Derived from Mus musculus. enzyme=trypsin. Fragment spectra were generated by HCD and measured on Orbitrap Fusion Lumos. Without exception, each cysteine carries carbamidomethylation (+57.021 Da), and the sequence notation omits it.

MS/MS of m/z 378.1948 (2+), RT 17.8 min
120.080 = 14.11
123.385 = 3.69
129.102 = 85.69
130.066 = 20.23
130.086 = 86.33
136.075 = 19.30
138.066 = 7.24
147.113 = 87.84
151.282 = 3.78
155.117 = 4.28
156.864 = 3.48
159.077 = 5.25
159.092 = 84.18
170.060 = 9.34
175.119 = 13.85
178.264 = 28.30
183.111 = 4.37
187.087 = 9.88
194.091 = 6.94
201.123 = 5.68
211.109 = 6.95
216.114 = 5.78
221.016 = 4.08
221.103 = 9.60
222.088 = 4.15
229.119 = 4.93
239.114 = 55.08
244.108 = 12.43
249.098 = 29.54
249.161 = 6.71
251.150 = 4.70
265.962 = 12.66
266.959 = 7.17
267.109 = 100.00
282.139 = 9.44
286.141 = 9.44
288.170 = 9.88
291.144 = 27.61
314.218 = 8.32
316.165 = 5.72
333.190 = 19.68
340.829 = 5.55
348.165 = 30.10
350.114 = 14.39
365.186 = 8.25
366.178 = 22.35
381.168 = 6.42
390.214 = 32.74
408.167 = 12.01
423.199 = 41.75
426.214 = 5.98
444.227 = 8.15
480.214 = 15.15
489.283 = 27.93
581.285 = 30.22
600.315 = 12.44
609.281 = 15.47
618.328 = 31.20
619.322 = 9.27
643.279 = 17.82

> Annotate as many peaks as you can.
y1+ at 175.119; b2+ at 251.150; y3-NH3+ at 316.165; y3+ at 333.190; b3-H2O+ at 348.165; b3+ at 366.178; y4+ at 390.214; b4+ at 423.199; y6-H2O+ at 600.315; y6+ at 618.328

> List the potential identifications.
HLDGASR
Confidence in the match: very likely, 90%
Close rivals: -

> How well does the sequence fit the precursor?
Theory gives m/z 378.1934; the error is then +3.8 ppm.